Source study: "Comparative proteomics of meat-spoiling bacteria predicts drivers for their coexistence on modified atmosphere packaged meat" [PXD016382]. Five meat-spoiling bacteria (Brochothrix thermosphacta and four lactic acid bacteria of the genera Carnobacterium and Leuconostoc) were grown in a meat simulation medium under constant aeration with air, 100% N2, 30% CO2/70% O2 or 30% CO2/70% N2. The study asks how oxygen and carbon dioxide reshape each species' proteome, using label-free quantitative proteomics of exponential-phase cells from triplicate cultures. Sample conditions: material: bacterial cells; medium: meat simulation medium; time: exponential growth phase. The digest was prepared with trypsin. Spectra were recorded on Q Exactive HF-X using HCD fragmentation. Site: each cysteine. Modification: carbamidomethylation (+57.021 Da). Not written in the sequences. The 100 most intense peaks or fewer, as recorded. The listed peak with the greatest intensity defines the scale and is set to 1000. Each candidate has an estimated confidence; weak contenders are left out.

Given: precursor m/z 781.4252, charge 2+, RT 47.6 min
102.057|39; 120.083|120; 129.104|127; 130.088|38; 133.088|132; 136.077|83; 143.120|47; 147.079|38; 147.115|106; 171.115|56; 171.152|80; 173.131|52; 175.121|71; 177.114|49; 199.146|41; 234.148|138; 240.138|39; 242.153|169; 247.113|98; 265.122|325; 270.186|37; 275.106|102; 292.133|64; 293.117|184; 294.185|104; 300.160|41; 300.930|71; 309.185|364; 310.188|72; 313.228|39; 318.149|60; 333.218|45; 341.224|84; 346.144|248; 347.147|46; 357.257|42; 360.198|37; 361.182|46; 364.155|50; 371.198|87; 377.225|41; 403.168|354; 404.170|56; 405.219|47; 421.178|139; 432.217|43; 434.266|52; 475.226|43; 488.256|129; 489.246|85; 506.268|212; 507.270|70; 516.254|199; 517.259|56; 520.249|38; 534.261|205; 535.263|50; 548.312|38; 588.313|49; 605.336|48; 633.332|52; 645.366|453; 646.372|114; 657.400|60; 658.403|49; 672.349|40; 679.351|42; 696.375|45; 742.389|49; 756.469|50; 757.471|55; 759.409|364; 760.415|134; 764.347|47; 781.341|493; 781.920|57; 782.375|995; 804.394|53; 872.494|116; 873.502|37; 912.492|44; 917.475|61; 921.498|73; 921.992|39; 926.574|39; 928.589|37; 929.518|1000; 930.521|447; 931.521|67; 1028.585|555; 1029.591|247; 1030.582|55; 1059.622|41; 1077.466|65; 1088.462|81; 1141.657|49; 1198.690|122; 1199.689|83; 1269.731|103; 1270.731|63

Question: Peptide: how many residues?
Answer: 15 residues long.

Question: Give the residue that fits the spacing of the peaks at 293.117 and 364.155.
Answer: Gap: 71.038 | Match: alanine (A) | Residue mass: 71.037

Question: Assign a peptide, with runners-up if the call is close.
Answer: EYAGLVGINPNTVSK (99%)

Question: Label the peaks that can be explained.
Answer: 147.12 = y1, 234.15 = y2, 333.22 = y3, 434.27 = y4, 548.31 = y5, 645.37 = y6, 759.41 = y7, 872.49 = y8, 929.52 = y9, 1028.59 = y10, 1141.66 = y11, 1198.69 = y12, 1269.73 = y13, 293.12 = b2, 364.16 = b3, 421.18 = b4, 534.26 = b5, 633.33 = b6, 917.48 = b9, 129.10 = y1-18, 130.09 = y1-17, 742.39 = y7-17, 371.20 = y7-18^2+, 912.49 = y9-17, 275.11 = b2-18, 346.14 = b3-18, 403.17 = b4-18, 516.25 = b5-18, 672.35 = b7-18, 102.06 = a1, 265.12 = a2, 506.27 = a5, 605.34 = a6, 143.12 = GL-28 internal, 171.12 = GL internal, 242.15 = AGL internal, 270.19 = GLV internal, 292.13 = YAG internal, 341.22 = AGLV internal, 405.22 = YAGL internal, 136.08 = imm(Y), 347.15 = b3-18 13C, 404.17 = b4-18 13C, 507.27 = a5 13C, 517.26 = b5-18 13C, 535.26 = b5 13C, 646.37 = y6 13C, 760.42 = y7 13C, 873.50 = y8 13C, 930.52 = y9 13C, 931.52 = y9 13C2, 1029.59 = y10 13C, 1199.69 = y12 13C, 1270.73 = y13 13C

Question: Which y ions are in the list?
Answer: y1, y2, y3, y4, y5, y6, y7, y8, y9, y10, y11, y12 and y13.

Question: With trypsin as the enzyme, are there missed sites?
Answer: No site was missed.